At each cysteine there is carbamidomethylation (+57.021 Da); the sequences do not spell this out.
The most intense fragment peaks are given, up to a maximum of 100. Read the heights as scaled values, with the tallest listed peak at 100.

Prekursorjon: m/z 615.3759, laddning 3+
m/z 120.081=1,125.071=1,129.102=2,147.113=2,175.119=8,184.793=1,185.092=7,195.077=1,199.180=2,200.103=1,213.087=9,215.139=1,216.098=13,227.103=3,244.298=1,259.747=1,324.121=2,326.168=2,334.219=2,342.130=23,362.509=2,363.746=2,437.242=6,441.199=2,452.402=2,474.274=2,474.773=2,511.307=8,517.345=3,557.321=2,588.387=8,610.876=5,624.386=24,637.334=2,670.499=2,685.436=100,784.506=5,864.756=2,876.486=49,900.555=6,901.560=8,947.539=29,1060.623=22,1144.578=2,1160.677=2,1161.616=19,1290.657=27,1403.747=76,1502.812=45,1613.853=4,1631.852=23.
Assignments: 175.119 (y1 +R), 517.345 (y4 +TLK), 588.387 (y5 +A), 685.436 (y6 +P), 784.506 (y7 +V), 610.876 (y11(2+)), 511.307 (b4), 624.386 (b5 +L), 947.539 (b8 +PPE), 474.274 (b8(2+)), 1060.623 (b9 +I), 334.219 (y6-H2O(2+)), 437.242 (int LPPE), 120.081 (imm. F), 474.773 (b8(2+) isotope)
Likeliest peptide: IFLHLPPEIVPATLKR
Match probability: 0.99
PTMs: none | Formula: C89H146N22O20 | Calculated monoisotopic mass: 1843.1084 Da | Mass error: -1.4 ppm | Explained intensity: 39% | Cleavages seen: 8 of 15 | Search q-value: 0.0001

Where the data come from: The study's record names Spodoptera frugiperda and Trichoplusia ni. Conditions of this sample: strain: High Five; material: cells; extract: tryptic peptides, high pH reversed-phase prefractionated; method: MaxQuant Andromeda peak list, HCD FTMS. The protease here was trypsin. Note that fragments of known charge are reported as if singly charged.